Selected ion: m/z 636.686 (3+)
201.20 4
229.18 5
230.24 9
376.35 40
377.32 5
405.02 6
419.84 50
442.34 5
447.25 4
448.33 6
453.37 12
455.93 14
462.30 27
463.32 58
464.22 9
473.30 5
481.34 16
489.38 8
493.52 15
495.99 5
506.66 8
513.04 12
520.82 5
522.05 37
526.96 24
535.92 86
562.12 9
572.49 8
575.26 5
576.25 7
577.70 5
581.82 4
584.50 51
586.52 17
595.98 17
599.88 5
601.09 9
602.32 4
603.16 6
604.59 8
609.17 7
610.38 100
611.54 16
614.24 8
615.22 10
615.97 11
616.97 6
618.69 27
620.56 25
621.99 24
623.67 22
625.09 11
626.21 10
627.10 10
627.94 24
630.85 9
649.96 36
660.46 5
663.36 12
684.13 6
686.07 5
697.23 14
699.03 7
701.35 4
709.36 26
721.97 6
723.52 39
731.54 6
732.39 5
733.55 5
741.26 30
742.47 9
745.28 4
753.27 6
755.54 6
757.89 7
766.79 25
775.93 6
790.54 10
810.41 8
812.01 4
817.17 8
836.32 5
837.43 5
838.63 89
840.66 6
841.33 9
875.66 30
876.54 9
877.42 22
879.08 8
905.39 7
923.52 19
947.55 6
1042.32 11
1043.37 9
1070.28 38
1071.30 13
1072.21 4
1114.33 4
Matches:
1. [TMT6plex]-RTYSVSFPMFSK[TMT6plex] - 0.99
Molecular formula: C83[13C]8H140N18[15N]2O22S | Intensity explained: 49% | Backbone bonds with an ion: 7 of 11 | Organism: Homo sapiens | Measured neutral mass: 1907.036 Da | Order not fixed by the main ion series: R1-S4, V5-S6
Ions assigned: y3 = 610.38; y5 = 838.63; b7++ = 535.92; y2 = 463.32; b8++ = 584.50; y5++ = 419.84; y1 = 376.35; b10++ = 723.52; b9++ = 649.96; y4 = 741.26; b6++ = 462.30; b11++ = 766.79; b7-H2O++ = 526.96; b6 = 923.52; y8++ = 586.52; y3 isotope = 611.54; y6++ = 493.52; b6-H2O++ = 453.37; parent-H2O+++ = 630.85; y2 isotope = 464.22; y1 isotope = 377.32

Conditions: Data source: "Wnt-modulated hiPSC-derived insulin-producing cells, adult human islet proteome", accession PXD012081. The biological material was derived from Homo sapiens. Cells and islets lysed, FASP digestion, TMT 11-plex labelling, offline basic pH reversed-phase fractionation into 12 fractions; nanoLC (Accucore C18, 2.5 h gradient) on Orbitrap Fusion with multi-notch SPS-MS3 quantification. Peptides were produced with trypsin as the protease. The peptide ions were fragmented by CID; the mass spectrometer was Orbitrap Fusion. Fragment tolerance: 0.5 m/z.